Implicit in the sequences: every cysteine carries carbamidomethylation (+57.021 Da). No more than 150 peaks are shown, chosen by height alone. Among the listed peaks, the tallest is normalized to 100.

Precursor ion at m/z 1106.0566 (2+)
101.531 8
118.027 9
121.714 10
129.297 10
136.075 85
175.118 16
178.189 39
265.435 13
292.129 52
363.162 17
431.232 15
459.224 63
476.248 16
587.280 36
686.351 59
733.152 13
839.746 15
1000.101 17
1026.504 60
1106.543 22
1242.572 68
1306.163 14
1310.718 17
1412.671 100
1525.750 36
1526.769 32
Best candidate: [-17.0265]-QLAYQVLGLSEGATNEEIHR, probability 90%
Calculated monoisotopic mass: 2210.0968 Da; Matched intensity: 70%; Bonds covered: 7 of 19; Measured neutral mass: 2210.099 Da; Residues whose order the peaks leave open: Q1-Y4, G8-L9, S10-E11, G12-H19
Peak identities: {"1412.671": "y13", "136.075": "immonium Y", "1242.572": "y11", "459.224": "b4", "1026.504": "y9", "686.351": "b6", "292.129": "internal-YQ", "587.280": "b5", "1525.750": "y14", "476.248": "internal-LAYQ", "175.118": "y1"}

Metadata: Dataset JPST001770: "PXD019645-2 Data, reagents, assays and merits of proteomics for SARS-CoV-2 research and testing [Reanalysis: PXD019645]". Digestion of the proteins employed trypsin. The experiment used Orbitrap Fusion Lumos as its mass spectrometer.